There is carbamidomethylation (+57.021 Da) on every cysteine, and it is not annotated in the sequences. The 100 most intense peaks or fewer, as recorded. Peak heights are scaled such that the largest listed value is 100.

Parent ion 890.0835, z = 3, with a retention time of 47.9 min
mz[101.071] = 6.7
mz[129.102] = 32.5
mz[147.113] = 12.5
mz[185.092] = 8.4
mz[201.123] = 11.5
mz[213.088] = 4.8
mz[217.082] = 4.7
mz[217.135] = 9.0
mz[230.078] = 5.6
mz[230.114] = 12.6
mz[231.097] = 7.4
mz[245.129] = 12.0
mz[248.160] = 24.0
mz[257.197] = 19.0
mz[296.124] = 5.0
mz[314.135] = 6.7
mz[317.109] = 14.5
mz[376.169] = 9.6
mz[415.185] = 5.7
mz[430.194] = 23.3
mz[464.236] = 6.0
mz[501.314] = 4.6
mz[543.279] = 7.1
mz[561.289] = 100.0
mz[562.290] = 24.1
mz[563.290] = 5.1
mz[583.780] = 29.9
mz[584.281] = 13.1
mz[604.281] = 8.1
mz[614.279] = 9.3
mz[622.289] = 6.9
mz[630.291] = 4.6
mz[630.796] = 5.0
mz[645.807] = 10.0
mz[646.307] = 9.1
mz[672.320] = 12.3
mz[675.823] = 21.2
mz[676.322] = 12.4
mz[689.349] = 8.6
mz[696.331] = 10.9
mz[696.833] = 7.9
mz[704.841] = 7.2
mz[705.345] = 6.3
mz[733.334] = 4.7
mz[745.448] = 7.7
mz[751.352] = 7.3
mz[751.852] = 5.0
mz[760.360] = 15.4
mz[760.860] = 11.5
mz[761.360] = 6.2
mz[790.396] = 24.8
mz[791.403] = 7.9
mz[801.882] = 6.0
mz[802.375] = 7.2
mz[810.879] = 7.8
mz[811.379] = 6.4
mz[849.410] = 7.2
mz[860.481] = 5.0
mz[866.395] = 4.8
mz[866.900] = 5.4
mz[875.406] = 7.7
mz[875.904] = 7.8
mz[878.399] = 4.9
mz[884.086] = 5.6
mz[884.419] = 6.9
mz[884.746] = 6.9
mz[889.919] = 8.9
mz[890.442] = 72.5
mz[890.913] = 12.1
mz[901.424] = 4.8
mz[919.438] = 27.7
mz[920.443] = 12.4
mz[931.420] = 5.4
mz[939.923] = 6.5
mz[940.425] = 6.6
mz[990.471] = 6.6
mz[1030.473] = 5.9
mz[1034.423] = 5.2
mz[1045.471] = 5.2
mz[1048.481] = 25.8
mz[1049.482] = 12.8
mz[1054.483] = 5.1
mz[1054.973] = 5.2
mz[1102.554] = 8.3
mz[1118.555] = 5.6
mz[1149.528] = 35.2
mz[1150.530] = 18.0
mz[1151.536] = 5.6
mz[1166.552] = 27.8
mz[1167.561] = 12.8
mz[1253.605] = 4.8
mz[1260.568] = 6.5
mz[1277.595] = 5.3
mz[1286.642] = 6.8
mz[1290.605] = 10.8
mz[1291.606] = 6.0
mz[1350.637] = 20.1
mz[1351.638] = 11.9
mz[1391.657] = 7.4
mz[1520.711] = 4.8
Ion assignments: 561.289 -> y5; 1149.528 -> y10; 129.102 -> b2++; 919.438 -> y8; 1048.481 -> y9; 790.396 -> y7; 562.290 -> y5 iso1; 248.160 -> y2; 257.197 -> b2; 1150.530 -> y10 iso1; 760.360 -> b13++; 1049.482 -> y9 iso1; 230.114 -> TQ internal; 147.113 -> y1; 920.443 -> y8 iso1; 672.320 -> y6-NH3; 245.129 -> PF internal; 760.860 -> b13++ iso1; 696.331 -> b12++; 1290.605 -> b11; 645.807 -> b11++; 376.169 -> PFM internal; 646.307 -> b11++ iso1; 217.135 -> PF-CO internal; 689.349 -> y6; 185.092 -> PS internal; 604.281 -> PFMLD internal; 696.833 -> b12++ iso1; 791.403 -> y7 iso1; 875.904 -> b15++ iso1; 810.879 -> b14++; 745.448 -> b6; 875.406 -> b15++; 231.097 -> TE internal; 1391.657 -> b12; 751.352 -> b13-H2O++; 802.375 -> b14-NH3++; 543.279 -> y5-H2O; 884.746 -> precursor-H2O+++ iso2; 884.419 -> precursor-H2O+++ iso1; 314.135 -> PSE internal; 101.071 -> Imm-Q; 940.425 -> b16++ iso1; 939.923 -> b16++; 1260.568 -> y11-NH3; 811.379 -> b14++ iso1; 761.360 -> b13++ iso2; 801.882 -> b14-H2O++; 1291.606 -> b11 iso1; 464.236 -> y4; 1030.473 -> y9-H2O; 415.185 -> PSET internal; 1151.536 -> y10 iso2; 1118.555 -> b9; 884.086 -> precursor-H2O+++; 931.420 -> b16-NH3++; 866.900 -> b15-H2O++ iso1; 1277.595 -> y11; 1045.471 -> b18-H2O++; 1054.483 -> b18++; 563.290 -> y5 iso2; 751.852 -> b13-H2O++ iso1; 296.124 -> PSE-H2O internal; 860.481 -> b7; 630.796 -> y11-H2O++ iso1; 866.395 -> b15-H2O++; 901.424 -> y8-H2O; 213.088 -> TE-H2O internal; 217.082 -> DT internal; 501.314 -> b4; 630.291 -> y11-H2O++
ID: KKPFMLDEEGDTQTEETQPSETK
Reliability: 99%
Molecular formula: C112H178N28O45S
Calculated monoisotopic mass: 2667.2222 Da
Share of listed intensity explained: 67%
Cleavages seen: 16 of 22
Protein: Eukaryotic translation initiation factor 2 subunit 2 (EIF2S2, P20042)
Location: 20-42
Protein's organism: Homo sapiens
Observed mass: 2667.229 Da

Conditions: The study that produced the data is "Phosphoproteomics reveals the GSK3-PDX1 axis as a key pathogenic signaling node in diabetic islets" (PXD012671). Species in the dataset: Homo sapiens and Mus musculus. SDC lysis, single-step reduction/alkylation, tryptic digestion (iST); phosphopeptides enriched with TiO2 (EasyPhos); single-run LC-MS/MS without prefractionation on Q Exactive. Sample conditions: material: pancreatic islets. The peptides result from digestion with trypsin. Fragment spectra were generated by HCD and measured on Q Exactive.